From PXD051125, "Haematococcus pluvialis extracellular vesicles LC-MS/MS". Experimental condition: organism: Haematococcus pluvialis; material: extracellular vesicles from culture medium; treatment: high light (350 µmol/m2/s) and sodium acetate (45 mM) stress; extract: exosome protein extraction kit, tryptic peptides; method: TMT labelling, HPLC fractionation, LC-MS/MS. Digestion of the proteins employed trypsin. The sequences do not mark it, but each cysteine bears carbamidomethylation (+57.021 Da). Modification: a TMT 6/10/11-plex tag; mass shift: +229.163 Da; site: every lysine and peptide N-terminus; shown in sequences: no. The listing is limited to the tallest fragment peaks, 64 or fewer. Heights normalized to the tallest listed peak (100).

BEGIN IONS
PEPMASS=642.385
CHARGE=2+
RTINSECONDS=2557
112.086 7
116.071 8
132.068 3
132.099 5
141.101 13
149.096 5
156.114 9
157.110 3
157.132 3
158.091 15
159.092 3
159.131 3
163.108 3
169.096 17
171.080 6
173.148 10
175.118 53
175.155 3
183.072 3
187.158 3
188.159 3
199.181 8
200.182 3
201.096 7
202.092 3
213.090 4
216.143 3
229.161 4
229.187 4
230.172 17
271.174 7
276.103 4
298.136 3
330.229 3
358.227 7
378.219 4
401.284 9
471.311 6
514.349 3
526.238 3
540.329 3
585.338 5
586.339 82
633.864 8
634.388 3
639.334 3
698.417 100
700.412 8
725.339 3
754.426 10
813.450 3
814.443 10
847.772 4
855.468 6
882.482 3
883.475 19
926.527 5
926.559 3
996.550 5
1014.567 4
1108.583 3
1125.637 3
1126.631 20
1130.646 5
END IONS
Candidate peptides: {"QLDPAELLR": "very likely, 90%"}
Molecular formula: C54[13C]4H99N14[15N]O17
Calculated monoisotopic mass: 1282.7448 Da
Matched intensity: 62%
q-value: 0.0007
Protein match: BACK domain-containing protein (HaLaN_08160, A0A699YQM5)
Measured neutral mass: 1282.755 Da
Residues whose order the peaks leave open: P4-A5
Peak assignments: 112.086 immonium R-NH3, 141.101 int(PA-CO), 158.091 y1-NH3, 169.096 int(PA), 175.118 y1, 271.174 y2-NH3, 298.136 int(PAE), 330.229 a1, 358.227 b1, 401.284 y3, 471.311 b2, 586.339 b3, 633.864 precursor-NH3^2+, 698.417 y6, 754.426 b5, 813.450 y7, 883.475 b6, 926.527 y8, 996.550 b7